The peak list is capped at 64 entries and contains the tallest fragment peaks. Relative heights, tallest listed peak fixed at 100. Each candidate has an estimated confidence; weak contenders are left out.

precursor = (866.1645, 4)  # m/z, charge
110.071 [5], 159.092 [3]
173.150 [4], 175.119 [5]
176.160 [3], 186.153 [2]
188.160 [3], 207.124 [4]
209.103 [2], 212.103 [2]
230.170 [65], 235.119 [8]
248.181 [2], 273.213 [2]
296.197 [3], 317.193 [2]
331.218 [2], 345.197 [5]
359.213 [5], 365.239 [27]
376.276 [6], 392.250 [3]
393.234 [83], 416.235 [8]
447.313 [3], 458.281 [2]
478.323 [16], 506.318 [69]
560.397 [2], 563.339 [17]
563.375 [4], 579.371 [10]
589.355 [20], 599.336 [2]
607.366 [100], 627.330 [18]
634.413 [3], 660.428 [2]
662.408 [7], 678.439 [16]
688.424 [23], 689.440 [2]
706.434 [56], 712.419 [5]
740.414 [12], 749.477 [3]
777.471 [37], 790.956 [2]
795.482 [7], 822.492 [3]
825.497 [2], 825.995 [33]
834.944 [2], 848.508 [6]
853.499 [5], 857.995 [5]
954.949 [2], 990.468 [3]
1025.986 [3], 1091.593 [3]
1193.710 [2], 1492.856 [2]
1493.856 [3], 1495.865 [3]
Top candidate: [+229.1629]-DAPNLIC[+57.0215]TPHAAWYSEQASIEM[+15.9949]REEAAR, 0.90
Mods: a TMT 6/10/11-plex tag on the N-terminus, carbamidomethylation on C7 and oxidation on M22
Monoisotopic mass: 3460.6343 Da
Explained intensity: 17%
Bond coverage: 7 of 27
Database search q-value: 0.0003
Organism: Mus musculus
Order not shown by the fragments: P3-N4, C7-E25
Peak labels:
110.071 [5] H immonium, 159.092 [3] W immonium
173.150 [4] ?, 175.119 [5] y1
176.160 [3] ?, 186.153 [2] ?
188.160 [3] ?, 207.124 [4] ?
209.103 [2] ?, 212.103 [2] ?
230.170 [65] intact tag, 235.119 [8] ?
248.181 [2] ?, 273.213 [2] ?
296.197 [3] ?, 317.193 [2] y3
331.218 [2] ?, 345.197 [5] b1
359.213 [5] ?, 365.239 [27] ?
376.276 [6] ?, 392.250 [3] ?
393.234 [83] ?, 416.235 [8] b2
447.313 [3] ?, 458.281 [2] ?
478.323 [16] ?, 506.318 [69] ?
560.397 [2] ?, 563.339 [17] ?
563.375 [4] ?, 579.371 [10] ?
589.355 [20] ?, 599.336 [2] a4
607.366 [100] ?, 627.330 [18] b4
634.413 [3] ?, 660.428 [2] ?
662.408 [7] ?, 678.439 [16] ?
688.424 [23] ?, 689.440 [2] ?
706.434 [56] ?, 712.419 [5] a5
740.414 [12] b5, 749.477 [3] ?
777.471 [37] ?, 790.956 [2] ?
795.482 [7] ?, 822.492 [3] ?
825.497 [2] ?, 825.995 [33] ?
834.944 [2] ?, 848.508 [6] ?
853.499 [5] b6, 857.995 [5] ?
954.949 [2] ?, 990.468 [3] ?
1025.986 [3] ?, 1091.593 [3] ?
1193.710 [2] ?, 1492.856 [2] ?
1493.856 [3] ?, 1495.865 [3] ?

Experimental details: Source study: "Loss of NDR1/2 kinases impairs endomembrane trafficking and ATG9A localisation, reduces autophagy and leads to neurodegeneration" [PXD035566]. The material is from Mus musculus. Conditions of this sample: strain: C57BL/6J background; material: hippocampus; time: postnatal day 20; extract: total proteome (phospho-enrichment flow-through), high-pH reversed-phase fraction; tmt mix: 5 control and 5 Ndr1/2 double knockout hippocampi; fraction: high-pH fraction 4. The digest was prepared with trypsin. Spectra from Orbitrap Eclipse, fragmentation method HCD.